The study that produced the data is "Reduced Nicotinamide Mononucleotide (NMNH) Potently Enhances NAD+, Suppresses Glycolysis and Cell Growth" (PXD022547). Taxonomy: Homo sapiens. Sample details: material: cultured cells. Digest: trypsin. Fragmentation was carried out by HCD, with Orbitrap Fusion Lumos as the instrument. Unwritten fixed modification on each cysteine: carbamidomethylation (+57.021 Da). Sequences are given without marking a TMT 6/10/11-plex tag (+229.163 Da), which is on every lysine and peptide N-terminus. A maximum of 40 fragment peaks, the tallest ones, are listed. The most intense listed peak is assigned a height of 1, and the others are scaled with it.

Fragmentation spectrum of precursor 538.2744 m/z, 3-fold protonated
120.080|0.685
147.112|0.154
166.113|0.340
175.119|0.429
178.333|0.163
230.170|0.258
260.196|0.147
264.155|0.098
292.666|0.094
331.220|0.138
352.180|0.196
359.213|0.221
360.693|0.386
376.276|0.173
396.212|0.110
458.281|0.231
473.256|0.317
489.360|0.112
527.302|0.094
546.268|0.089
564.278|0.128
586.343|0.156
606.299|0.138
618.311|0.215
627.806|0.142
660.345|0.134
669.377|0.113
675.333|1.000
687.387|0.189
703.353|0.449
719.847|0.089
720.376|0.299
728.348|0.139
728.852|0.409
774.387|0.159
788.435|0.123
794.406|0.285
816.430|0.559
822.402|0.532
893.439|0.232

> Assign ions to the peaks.
175.119 → y1 +R
331.220 → y2 +R
166.113 → y2++
720.376 → y5 +PYE
360.693 → y5++
396.212 → y6++ +A
627.806 → y10++
359.213 → b1 +E
458.281 → b2 +V
618.311 → b3 +C
675.333 → b4 +G
822.402 → b5 +F
893.439 → b6 +A
719.847 → b10++
606.299 → y4-NH3
703.353 → y5-NH3
352.180 → y5-NH3++
774.387 → y6-NH3
794.406 → a5
546.268 → int PYER
120.080 → Imm-F
230.170 → whole tag

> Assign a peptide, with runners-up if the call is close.
EVCGFAPYERR, 99%